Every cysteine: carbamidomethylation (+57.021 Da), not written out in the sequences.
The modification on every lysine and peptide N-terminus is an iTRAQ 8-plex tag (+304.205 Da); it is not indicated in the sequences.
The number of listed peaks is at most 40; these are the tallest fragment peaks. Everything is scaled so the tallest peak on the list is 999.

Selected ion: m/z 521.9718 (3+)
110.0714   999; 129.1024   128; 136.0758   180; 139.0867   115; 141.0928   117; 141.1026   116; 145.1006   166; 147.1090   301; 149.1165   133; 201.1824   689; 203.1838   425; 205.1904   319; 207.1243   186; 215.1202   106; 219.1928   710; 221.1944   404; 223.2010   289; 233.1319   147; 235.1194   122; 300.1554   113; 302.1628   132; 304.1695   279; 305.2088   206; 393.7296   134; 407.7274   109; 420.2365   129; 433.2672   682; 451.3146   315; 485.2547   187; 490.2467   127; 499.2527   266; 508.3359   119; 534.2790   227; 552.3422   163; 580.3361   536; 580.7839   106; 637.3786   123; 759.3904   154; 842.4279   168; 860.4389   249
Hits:
1. QFPHLEGK | 0.99
PTMs: only the fixed ones; Theoretical neutral mass: 1562.9030 Da; Matched intensity: 33%; Cleavages seen: 6 of 7; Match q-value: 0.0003; Protein match: All-trans-retinol 13,14-reductase (RETSAT, A0A452DUL4); Position in protein: 503-510; Order taken from the database: P3-H4
Matched peaks:
451.31 → y1
508.34 → y2
637.38 → y3
433.27 → b1
580.34 → b2
407.73 → b4(2+)
552.34 → a2
300.16 → LEG internal
110.07 → H immonium
305.21 → cleaved tag

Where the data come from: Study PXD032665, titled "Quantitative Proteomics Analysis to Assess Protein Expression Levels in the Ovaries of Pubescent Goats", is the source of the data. Sample from Capra hircus. The digestion used trypsin. The mass spectrometer used for acquisition was Q Exactive HF.